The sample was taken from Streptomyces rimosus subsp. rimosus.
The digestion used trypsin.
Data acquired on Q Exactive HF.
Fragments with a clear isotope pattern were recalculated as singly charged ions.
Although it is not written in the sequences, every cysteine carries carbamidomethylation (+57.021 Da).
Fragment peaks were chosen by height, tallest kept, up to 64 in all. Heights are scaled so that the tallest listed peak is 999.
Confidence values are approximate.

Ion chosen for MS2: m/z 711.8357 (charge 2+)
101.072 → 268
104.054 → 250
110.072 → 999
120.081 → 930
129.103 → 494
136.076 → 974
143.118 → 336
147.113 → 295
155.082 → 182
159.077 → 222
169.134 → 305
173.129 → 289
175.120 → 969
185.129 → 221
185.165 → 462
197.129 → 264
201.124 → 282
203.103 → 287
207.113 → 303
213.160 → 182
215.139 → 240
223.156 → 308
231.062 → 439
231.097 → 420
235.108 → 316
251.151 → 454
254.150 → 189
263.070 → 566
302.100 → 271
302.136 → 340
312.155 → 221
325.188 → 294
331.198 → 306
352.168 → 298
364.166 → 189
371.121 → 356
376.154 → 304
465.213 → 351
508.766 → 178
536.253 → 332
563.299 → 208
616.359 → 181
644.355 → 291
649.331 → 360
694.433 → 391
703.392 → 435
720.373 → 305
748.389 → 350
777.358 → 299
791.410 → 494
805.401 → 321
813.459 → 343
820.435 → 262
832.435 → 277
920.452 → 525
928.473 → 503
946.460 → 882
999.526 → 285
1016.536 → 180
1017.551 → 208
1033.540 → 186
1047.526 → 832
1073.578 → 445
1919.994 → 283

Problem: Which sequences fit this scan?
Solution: M(ox)DLTNESWGVVR (fairly confident, 95%)

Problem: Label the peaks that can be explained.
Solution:
175.120 y1
1047.526 y9
263.070 b2
928.473 y8-H2O
703.392 y6
376.154 b3
832.435 y7
104.054 immonium M
312.155 b3-CH4SO
616.359 y5
Probable second peptide in the scan: DDASLEAALATGCK (2+, m/z 711.33): y1 147.113, b2 231.062, b3 302.100, y3 364.166, y4 465.213, y5 536.253, y7 720.373, y8 791.410, y9 920.452, y10 1033.540